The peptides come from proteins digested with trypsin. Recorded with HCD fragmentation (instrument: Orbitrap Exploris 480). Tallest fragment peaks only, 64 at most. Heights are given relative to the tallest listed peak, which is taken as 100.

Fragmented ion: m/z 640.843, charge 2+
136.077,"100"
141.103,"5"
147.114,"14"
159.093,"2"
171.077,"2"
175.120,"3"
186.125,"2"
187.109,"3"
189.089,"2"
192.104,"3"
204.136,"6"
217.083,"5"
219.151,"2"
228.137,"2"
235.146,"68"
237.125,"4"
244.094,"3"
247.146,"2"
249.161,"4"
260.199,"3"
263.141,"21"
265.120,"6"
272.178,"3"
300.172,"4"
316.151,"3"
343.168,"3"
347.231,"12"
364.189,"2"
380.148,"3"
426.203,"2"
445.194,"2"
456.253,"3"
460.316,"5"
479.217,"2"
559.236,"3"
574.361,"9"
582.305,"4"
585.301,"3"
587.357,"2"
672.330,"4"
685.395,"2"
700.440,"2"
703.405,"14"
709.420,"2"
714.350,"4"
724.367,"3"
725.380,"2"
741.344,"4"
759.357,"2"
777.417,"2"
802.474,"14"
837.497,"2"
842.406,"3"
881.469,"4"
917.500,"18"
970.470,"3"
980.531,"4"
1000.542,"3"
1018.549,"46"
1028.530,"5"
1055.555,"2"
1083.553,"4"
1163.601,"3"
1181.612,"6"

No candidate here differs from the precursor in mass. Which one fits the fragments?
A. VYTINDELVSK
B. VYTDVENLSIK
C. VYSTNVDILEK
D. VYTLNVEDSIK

Choice B, VYTDVENLSIK.

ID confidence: 99%
Peak annotations: Imm-Y 136.077; y1+ 147.114; TD-CO internal 189.089; TD internal 217.083; NL internal 228.137; a2+ 235.146; YT-CO internal 237.125; EN internal 244.094; y2+ 260.199; b2+ 263.141; YT internal 265.120; TDV internal 316.151; y3+ 347.231; b3+ 364.189; YTD internal 380.148; TDVE internal 445.194; y4+ 460.316; b4+ 479.217; y5+ 574.361; y10-H2O++ 582.305; y6-H2O+ 685.395; y6+ 703.405; y7+ 802.474; y8+ 917.500; y9-H2O+ 1000.542; y9+ 1018.549; y10-H2O+ 1163.601; y10+ 1181.612